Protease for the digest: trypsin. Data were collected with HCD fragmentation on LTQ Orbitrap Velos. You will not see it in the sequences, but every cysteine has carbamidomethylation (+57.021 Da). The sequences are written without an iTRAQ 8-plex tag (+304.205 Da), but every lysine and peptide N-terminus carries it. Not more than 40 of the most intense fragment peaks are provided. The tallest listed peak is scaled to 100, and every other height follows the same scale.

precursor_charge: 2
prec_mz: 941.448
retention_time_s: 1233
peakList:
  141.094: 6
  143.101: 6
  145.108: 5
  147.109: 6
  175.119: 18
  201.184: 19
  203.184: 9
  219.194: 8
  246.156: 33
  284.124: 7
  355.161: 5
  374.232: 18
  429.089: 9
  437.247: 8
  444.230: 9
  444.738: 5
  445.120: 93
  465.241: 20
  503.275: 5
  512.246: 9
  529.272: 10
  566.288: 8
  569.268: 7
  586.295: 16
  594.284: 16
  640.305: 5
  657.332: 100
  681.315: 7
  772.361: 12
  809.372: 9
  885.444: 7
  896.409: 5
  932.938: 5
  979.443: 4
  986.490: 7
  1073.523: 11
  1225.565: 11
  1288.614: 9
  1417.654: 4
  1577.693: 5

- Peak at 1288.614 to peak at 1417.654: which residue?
  gap=129.040; residue=glutamate (E); residue mass=129.043

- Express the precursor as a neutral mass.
  1880.881 Da, calculated as (m/z − 1.00728) × 2.

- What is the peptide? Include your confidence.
  CESQSTLDAGPGEAR
Estimated probability: 99%

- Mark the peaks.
  657.332: y7 | 246.156: y2 | 465.241: b1 | 175.119: y1 | 594.284: b2 | 586.295: y6 | 772.361: y8 | 1073.523: y11 | 1225.565: b8 | 529.272: y5 | 809.372: b4 | 1288.614: y13 | 512.246: y5-NH3 | 566.288: a2 | 437.247: a1 | 681.315: b3 | 569.268: y6-NH3 | 986.490: y10 | 284.124: int. PGE | 885.444: y9 | 355.161: int. PGEA | 640.305: y7-NH3 | 896.409: b5 | 932.938: precursor-NH3 2+ | 1417.654: y14 | 979.443: b6-H2O

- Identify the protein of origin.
  Neuronal pentraxin-1 (Nptx1, P47971, Rattus norvegicus), residues 89 to 103.